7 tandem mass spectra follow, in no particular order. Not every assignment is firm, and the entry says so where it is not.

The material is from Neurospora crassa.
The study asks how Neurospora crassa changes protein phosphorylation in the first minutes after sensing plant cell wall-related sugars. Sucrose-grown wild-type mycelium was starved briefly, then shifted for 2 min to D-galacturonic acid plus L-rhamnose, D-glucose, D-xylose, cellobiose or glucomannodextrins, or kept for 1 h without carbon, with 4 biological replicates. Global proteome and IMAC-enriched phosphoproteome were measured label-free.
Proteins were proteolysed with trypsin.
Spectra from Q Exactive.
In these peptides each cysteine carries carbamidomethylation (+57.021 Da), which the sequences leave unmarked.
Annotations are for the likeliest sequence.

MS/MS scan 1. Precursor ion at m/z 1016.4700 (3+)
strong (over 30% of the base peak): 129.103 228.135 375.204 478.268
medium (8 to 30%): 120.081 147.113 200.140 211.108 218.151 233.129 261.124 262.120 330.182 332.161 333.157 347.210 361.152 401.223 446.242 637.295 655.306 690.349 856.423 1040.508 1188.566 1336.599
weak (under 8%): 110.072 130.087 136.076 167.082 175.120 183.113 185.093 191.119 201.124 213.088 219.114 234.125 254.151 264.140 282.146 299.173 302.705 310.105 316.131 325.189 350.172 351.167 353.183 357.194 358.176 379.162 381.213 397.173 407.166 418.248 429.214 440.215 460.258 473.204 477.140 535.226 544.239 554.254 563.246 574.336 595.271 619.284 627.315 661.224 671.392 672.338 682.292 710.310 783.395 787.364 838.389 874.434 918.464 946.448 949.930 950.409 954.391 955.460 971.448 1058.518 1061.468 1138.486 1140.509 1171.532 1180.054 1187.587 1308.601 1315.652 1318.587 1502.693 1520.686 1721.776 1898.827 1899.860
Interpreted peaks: 110.072 imm H | 120.081 imm F | 129.103 y1-H2O | 130.087 y1-NH3 | 136.076 imm Y | 147.113 y1 | 167.082 internal PS-H2O | 185.093 internal PS | 191.119 internal FA-CO | 200.140 a2 | 201.124 y2-NH3 | 211.108 b2-NH3 | 213.088 internal PD | 218.151 y2 | 219.114 internal FA | 228.135 b2 | 233.129 internal PY-CO | 234.125 internal NF-CO | 261.124 internal PY | 262.120 internal NF | 282.146 internal PPS | 332.161 internal PYA | 333.157 internal NFA | 347.210 a3 | 353.183 internal PPSA | 357.194 b3-H2O | 358.176 b3-NH3 | 375.204 b3 | 381.213 y3 | 397.173 internal PSPD | 407.166 internal PGHD | 418.248 a4 | 429.214 b4-NH3 | 440.215 internal PPSAS | 446.242 b4 | 460.258 y4-H2O | 473.204 internal PDPY | 478.268 y4 | 535.226 internal PGHDGA | 544.239 internal PDPYA | 574.336 b5 | 661.224 internal PS[Phospho]PSPD | 671.392 b6 | 672.338 y6-H2O | 690.349 y6 | 856.423 y8-H2O | 874.434 y8 | 955.460 b19 2+ | 1040.508 y10-H3PO4 | 1138.486 y10 | 1187.587 y11-H3PO4
Assignment: INFAKPPSASNTPGHDGAFPS[Phospho]PSPDPYAK
Certainty: 0.80
Alternatives: INFAKPPSASNTPGHDGAFPSPS[Phospho]PDPYAK (prob. 0.15)
These differ only in where the modification sits.
Source protein: RNA binding protein Jsn1 (NCU06199, Q7SBC4)
Residues: 512-540
Measured neutral mass: 3046.388 Da

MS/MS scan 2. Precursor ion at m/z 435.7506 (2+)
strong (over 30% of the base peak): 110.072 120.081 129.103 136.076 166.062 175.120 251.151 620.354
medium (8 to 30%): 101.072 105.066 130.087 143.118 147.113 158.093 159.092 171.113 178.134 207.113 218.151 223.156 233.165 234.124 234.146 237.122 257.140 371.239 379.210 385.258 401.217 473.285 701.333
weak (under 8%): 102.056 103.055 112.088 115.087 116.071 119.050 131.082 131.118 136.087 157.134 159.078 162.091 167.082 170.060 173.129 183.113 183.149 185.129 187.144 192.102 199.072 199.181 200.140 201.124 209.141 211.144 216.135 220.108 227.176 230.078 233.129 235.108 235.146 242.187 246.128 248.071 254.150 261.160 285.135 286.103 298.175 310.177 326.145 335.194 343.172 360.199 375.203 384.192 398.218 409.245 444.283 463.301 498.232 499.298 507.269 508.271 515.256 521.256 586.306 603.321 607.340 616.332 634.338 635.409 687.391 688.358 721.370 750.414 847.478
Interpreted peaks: 110.072 imm H | 112.088 imm R-NH3 | 120.081 imm F | 158.093 y1-NH3 | 175.120 y1 | 223.156 a2 | 251.151 b2 | 343.172 y3-NH3 | 360.199 y3 | 375.203 internal FIN | 379.210 y6 2+ | 398.218 b3 | 473.285 y4 | 603.321 y5-NH3 | 607.340 b5-H2O | 620.354 y5
Assignment: LHFINAR
Certainty: 0.95
Alternatives: none
Precursor error: -0.6 ppm
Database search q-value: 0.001
Source protein: Transmembrane protein (NCU03263, Q7SEG5)
Residues: 735-741
Measured neutral mass: 869.487 Da

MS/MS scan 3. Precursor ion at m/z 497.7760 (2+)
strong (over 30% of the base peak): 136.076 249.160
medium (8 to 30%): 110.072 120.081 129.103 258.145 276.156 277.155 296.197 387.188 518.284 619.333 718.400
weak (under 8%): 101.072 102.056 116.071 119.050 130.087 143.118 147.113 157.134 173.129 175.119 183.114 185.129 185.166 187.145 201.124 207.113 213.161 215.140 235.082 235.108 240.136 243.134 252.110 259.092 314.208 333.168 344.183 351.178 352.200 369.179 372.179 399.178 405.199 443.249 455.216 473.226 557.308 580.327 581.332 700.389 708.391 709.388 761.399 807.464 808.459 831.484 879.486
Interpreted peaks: 102.056 imm E | 129.103 y1-H2O | 130.087 y1-NH3 | 136.076 imm Y | 147.113 y1 | 173.129 internal VT-CO | 183.114 internal VT-H2O | 185.166 internal LV-CO | 187.145 internal TL-CO | 201.124 internal VT | 213.161 internal LV | 215.140 internal TL | 243.134 internal LE | 249.160 a2 | 258.145 y2-H2O | 259.092 internal EE | 276.156 y2 | 277.155 b2 | 296.197 internal LVT-H2O | 314.208 internal LVT | 344.183 internal TLE | 372.179 internal LEE | 387.188 y3-H2O | 405.199 y3 | 443.249 internal VTLE | 473.226 internal TLEE | 518.284 y4 | 619.333 y5 | 700.389 y6-H2O | 718.400 y6 | 831.484 y7
Assignment: YLVTLEEK
Certainty: 0.99
Alternatives: none
Precursor error: -0.8 ppm
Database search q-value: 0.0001
Source protein: Uncharacterized protein (NCU09222, Q7S3A0)
Residues: 100-107
Measured neutral mass: 993.537 Da

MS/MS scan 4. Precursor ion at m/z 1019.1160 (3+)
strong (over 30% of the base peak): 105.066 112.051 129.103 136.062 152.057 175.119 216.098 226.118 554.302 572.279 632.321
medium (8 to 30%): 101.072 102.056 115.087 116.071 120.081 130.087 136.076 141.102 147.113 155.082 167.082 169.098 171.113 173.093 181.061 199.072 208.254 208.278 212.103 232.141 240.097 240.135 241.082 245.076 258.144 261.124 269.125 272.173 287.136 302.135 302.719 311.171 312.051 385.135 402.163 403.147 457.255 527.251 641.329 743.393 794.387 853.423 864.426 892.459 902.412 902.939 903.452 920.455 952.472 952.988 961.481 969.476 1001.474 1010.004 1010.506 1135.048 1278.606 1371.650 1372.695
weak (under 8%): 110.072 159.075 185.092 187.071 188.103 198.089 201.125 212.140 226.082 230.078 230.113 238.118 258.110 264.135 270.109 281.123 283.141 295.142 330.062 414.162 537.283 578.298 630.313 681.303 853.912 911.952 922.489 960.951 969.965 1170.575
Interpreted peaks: 101.072 imm Q | 102.056 imm E | 136.076 imm Y | 175.119 y1 | 188.103 a2 | 198.089 b2-H2O | 199.072 b2-NH3 | 212.103 internal AAS-H2O | 216.098 b2 | 230.113 internal AAS | 232.141 y2 | 238.118 y4 2+ | 269.125 b3-H2O | 270.109 b3-NH3 | 283.141 internal APN | 287.136 b3 | 385.135 b4-NH3 | 402.163 b4 | 403.147 internal ADSE | 572.279 y5 | 632.321 y12-H3PO4 2+ | 681.303 y12 2+ | 853.423 y18-H3PO4 2+ | 902.412 y18 2+ | 1001.474 y20 2+ | 1010.004 y21-H3PO4 2+ | 1010.506 y21-H3PO4 2+ isotope | 1135.048 y23-H3PO4 2+ | 1170.575 y24-H3PO4 2+ | 1278.606 y26-H3PO4 2+ | 1371.650 y28-H3PO4 2+
Assignment: SQADSEASYDVVGAASGVPSRAPNS[Phospho]PNEGR
Certainty: 0.75
Alternatives: SQADSEASYDVVGAASGVPS[Phospho]RAPNSPNEGR (prob. 0.10)
These differ only in where the modification sits.
Source protein: BSD domain-containing protein (NCU03906, F5H9U3)
Residues: 411-440
Measured neutral mass: 3054.326 Da

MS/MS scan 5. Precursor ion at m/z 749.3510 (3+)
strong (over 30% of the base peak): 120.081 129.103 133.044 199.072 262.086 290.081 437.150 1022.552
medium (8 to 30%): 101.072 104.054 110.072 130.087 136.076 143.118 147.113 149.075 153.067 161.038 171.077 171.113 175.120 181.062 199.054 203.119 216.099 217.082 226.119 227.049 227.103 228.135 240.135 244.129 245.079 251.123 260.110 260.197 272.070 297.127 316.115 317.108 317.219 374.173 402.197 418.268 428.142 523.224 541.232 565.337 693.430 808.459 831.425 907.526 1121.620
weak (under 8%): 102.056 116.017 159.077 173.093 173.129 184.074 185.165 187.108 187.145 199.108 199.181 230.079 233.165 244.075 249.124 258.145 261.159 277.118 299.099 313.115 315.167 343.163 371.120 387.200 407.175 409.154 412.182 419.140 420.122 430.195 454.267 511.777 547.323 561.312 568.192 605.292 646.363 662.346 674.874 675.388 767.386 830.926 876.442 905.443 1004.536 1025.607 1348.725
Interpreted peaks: 101.072 imm Q | 102.056 imm E | 104.054 imm M | 120.081 imm F | 129.103 y1-H2O | 130.087 y1-NH3 | 133.044 a1 | 143.118 internal GL-CO | 147.113 y1 | 159.077 internal TG | 171.113 internal GL | 216.099 internal QS | 228.135 internal GGL | 230.079 internal DGG | 244.129 internal DK | 249.124 internal FT | 260.197 y2 | 262.086 a2 | 272.070 b2-H2O | 277.118 internal EF | 290.081 b2 | 317.108 internal SDGG | 317.219 y3 | 343.163 internal DGGL | 407.175 internal FMQ | 409.154 a3 | 418.268 y4 | 419.140 b3-H2O | 437.150 b3 | 454.267 y8 2+ | 511.777 y9 2+ | 547.323 y5-H2O | 561.312 y10 2+ | 565.337 y5 | 568.192 b4 | 646.363 y12 2+ | 674.874 y13 2+ | 693.430 y6 | 767.386 y15-NH3 2+ | 808.459 y7 | 830.926 y16-H2O 2+ | 831.425 y16-NH3 2+ | 907.526 y8 | 1004.536 y9-H2O | 1022.552 y9 | 1121.620 y10
Assignment: CEFMQSDGGLVDVDKFTGLK
Certainty: 0.99
Alternatives: none
Precursor error: -3.7 ppm
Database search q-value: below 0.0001
Source protein: 5-oxoprolinase (NCU04569, V5INS7)
Residues: 295-314
Measured neutral mass: 2245.031 Da

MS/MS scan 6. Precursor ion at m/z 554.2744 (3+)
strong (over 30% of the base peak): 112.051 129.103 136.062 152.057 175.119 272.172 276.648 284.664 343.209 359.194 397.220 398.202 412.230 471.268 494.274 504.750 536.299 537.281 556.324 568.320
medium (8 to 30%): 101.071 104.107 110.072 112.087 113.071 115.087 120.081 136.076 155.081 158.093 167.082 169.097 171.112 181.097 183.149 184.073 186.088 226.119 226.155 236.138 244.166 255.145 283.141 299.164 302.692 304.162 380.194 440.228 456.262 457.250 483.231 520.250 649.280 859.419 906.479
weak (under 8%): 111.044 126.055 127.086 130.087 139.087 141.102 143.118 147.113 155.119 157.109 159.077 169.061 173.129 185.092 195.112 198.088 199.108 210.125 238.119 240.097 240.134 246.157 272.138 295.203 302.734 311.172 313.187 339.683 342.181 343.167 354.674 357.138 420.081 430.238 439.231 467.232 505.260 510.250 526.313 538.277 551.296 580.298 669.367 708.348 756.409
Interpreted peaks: 101.071 imm Q | 112.087 imm R-NH3 | 143.118 a2 | 157.109 y1-H2O | 158.093 y1-NH3 | 171.112 b2 | 175.119 y1 | 236.138 y4 2+ | 284.664 y5 2+ | 359.194 internal GTSI | 439.231 b5-H2O | 471.268 y4 | 551.296 y5-NH3 | 568.320 y5 | 669.367 y6 | 906.479 y9-H3PO4
Assignment: LGQGTSIAS[Phospho]PTPPAQR
Certainty: 0.85
Alternatives: none
Precursor error: +1.9 ppm
Source protein: Uncharacterized protein (NCU08709, Q1K8W1)
Residues: 100-115
Measured neutral mass: 1659.801 Da

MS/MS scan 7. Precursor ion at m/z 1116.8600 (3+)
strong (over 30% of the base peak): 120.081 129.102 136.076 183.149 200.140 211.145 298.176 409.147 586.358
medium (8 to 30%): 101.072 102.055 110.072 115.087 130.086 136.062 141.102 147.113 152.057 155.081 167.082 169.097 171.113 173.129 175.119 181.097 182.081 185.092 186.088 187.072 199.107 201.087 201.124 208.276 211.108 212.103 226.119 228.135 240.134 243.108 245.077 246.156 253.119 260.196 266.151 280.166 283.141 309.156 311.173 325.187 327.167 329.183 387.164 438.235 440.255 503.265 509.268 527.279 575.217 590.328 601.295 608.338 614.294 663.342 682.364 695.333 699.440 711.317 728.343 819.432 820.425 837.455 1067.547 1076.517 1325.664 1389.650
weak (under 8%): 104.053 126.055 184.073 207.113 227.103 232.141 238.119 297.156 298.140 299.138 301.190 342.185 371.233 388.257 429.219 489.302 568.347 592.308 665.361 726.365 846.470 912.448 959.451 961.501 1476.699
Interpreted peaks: 101.072 imm Q | 104.053 imm M | 129.102 y1-H2O | 130.086 y1-NH3 | 147.113 y1 | 200.140 a2 | 211.108 b2-NH3 | 228.135 b2 | 260.196 y2 | 280.166 internal PSL-H2O | 298.176 internal PSL | 309.156 internal PTQ-H2O | 311.173 b3-H3PO4 | 325.187 internal NPL | 327.167 internal PTQ | 342.185 internal PIM | 371.233 y3-NH3 | 387.164 internal SGQN | 388.257 y3 | 409.147 b3 | 429.219 internal PIMS | 489.302 y4 | 527.279 internal PSLGTA | 568.347 y5-H2O | 575.217 b5-H2O | 586.358 y5 | 608.338 b6-H3PO4 | 614.294 internal PIMSGQ | 665.361 b7-H3PO4 | 695.333 y12 2+ | 699.440 y6 | 837.455 b9-H3PO4 | 846.470 y7 | 961.501 y8 | 1076.517 y9 | 1325.664 y12-CH4SO | 1389.650 y12 | 1476.699 y13
Assignment: NIT[Phospho]PSLGTAPIMSGQNPLSPTDDDM[Oxidation]LPTQLK
Certainty: 0.75
Alternatives: NITPS[Phospho]LGTAPIMSGQNPLSPTDDDM[Oxidation]LPTQLK (prob. 0.15)
These differ only in where the modification sits.
Source protein: Rho guanyl nucleotide exchange factor (cdc24, Q7S4Y3)
Residues: 872-902
Measured neutral mass: 3347.558 Da